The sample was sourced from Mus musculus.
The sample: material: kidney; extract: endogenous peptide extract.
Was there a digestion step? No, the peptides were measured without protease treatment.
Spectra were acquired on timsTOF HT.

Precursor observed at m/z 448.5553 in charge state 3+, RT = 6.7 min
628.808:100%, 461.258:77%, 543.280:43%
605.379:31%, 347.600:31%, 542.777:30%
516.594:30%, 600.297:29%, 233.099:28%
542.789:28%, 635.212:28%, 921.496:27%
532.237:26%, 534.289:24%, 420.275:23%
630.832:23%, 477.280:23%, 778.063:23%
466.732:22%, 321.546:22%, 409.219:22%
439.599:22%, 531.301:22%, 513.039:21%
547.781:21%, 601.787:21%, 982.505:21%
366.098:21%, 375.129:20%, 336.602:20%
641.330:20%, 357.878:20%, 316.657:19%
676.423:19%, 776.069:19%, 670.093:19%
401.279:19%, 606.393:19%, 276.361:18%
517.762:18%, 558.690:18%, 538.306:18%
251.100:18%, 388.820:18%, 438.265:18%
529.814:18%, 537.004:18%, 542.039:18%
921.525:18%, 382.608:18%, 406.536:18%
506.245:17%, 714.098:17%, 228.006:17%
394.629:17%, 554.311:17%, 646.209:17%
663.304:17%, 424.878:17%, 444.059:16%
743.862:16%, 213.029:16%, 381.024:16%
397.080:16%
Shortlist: {"SGDYNMAKAKMK": "99%"}
Modified residues: none
Chemical formula: C56H94N16O18S2
Precursor mass error: +5.0 ppm
Bonds covered: 7 of 11
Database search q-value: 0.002
Annotation:
628.808: y11++
461.258: y8++
605.379: y5
600.297: y10++
542.789: y9++
921.496: y8
477.280: y4
676.423: y6